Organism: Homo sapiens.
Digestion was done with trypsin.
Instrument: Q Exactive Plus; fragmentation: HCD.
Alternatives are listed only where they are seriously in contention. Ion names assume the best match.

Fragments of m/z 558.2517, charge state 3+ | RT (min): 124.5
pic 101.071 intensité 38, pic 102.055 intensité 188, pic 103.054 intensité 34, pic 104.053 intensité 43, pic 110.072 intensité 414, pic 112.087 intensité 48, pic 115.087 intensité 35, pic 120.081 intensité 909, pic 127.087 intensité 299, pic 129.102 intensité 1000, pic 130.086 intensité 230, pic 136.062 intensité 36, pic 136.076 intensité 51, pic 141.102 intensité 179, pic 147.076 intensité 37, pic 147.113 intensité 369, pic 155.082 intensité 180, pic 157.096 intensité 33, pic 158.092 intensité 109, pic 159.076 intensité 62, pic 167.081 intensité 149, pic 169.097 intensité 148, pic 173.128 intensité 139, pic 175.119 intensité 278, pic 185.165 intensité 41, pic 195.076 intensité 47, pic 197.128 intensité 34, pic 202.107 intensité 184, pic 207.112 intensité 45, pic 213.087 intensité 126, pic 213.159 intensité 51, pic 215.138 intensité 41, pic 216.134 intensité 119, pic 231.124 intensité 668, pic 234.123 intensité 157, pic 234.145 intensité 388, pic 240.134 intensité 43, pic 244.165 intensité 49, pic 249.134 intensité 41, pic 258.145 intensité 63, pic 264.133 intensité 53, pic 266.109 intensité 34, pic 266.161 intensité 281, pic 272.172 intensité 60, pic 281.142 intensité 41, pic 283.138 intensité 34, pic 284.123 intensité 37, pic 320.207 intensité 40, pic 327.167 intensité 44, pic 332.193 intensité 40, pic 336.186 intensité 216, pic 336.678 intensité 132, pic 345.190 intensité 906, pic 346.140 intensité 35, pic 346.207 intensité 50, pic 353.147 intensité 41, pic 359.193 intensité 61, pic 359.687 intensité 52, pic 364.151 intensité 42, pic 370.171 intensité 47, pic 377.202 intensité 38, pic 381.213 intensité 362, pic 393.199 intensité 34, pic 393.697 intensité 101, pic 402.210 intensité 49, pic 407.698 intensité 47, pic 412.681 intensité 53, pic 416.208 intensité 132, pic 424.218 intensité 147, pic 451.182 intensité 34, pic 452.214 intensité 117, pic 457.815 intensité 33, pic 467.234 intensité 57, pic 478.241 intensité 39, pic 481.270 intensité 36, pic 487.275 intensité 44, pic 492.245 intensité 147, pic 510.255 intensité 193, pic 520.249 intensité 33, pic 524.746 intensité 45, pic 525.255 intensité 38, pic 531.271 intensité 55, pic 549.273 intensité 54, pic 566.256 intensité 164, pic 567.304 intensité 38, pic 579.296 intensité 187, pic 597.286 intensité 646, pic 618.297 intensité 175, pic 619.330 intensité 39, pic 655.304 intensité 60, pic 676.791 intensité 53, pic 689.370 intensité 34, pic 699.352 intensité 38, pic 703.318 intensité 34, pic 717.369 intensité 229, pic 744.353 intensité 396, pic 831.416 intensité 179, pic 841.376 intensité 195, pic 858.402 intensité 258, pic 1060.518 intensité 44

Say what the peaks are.
* 147.11 = y1
* 234.15 = y2
* 381.21 = y3
* 510.26 = y4
* 597.29 = y5
* 744.35 = y6
* 858.40 = y7
* 266.16 = b2
* 478.24 = b4
* 549.27 = b5
* 129.10 = y1-H2O
* 130.09 = y1-NH3
* 216.13 = y2-H2O
* 492.25 = y4-H2O
* 841.38 = y7-NH3
* 655.30 = y12-H3PO4++
* 249.13 = b2-NH3
* 531.27 = b5-H2O
* 618.30 = b6-H3PO4
* 717.37 = b7-H3PO4
* 831.42 = b8-H3PO4
* 416.21 = b8-H3PO4++
* 213.09 = int. PD
* 284.12 = int. PDA
* 346.14 = int. FSE-H2O
* 364.15 = int. FSE
* 451.18 = int. SEFS
* 102.06 = immonium E
* 110.07 = immonium H
* 120.08 = immonium F

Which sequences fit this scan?
KHPDAS(ph)VNFSEFSK (99%)

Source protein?
High mobility group protein B1 (HMGB1, P09429), residues 30 to 43.

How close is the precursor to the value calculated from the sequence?
The error is +2.3 ppm relative to the theoretical m/z of 558.2504.

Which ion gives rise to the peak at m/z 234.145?
m/z 234.145 represents y2, namely the last 2 residues (SK), charge 1+.

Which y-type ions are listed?
y1, y2, y3, y4, y5, y6 and y7.